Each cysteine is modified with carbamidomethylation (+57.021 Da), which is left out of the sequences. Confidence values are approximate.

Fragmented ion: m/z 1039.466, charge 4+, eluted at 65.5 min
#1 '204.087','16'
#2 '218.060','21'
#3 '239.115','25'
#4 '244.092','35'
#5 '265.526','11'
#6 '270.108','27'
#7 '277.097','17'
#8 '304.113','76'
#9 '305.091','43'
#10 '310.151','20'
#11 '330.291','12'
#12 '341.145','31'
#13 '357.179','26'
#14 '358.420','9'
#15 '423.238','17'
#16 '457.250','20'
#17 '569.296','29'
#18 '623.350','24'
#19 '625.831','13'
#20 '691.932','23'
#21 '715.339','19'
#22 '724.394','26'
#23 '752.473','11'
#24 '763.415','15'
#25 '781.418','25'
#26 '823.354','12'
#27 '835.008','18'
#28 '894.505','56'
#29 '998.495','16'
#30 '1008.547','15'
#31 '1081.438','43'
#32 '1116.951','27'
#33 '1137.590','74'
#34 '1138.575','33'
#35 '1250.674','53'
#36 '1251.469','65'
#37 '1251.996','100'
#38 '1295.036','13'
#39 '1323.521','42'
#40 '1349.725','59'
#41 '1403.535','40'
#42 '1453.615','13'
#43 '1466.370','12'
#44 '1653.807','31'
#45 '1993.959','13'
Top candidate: THALSLTGINELVCGSPGDAPCATSPCGGAGCRDEEGQPR
Probability: 0.90
Monoisotopic mass: 4153.8310 Da; Bonds covered: 19 of 39; Source protein: Laminin subunit beta-2 (LAMB2, E1BDK6); Position in protein: 1401-1440; Taxon: Bos taurus
Fragment matches:
* 218.060 = internal-CG
* 239.115 = b2
* 244.092 = internal-NE
* 270.108 = internal-PGD
* 305.091 = internal-CGS
* 310.151 = b3
* 341.145 = internal-PGDA
* 357.179 = internal-INE
* 423.238 = b4
* 457.250 = y4
* 569.296 = b11(2+)
* 623.350 = b6
* 625.831 = b12(2+)
* 715.339 = y6
* 724.394 = b7
* 763.415 = b8-H2O
* 781.418 = b8
* 823.354 = y15(2+)
* 894.505 = b9
* 1008.547 = b10
* 1081.438 = y20(2+)
* 1116.951 = y21(2+)
* 1137.590 = b11
* 1250.674 = b12
* 1295.036 = y25(2+)
* 1323.521 = y26(2+)
* 1349.725 = b13
* 1403.535 = y27(2+)
* 1653.807 = b16
* 1993.959 = b20

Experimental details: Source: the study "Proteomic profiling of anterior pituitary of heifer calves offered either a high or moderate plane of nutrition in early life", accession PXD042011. The sample material stems from Bos taurus. The study asks how an enhanced plane of nutrition in early life affects the anterior pituitary proteome of heifer calves. Calves were fed a high or moderate plane of nutrition from 3 to 21 weeks of age. Anterior pituitary tissue was then harvested for label-free proteomics. Recorded for this sample: material: anterior pituitary; time: 21 weeks of age. Protein digestion was performed with trypsin. Note that the data were acquired on Q Exactive HF with HCD fragmentation.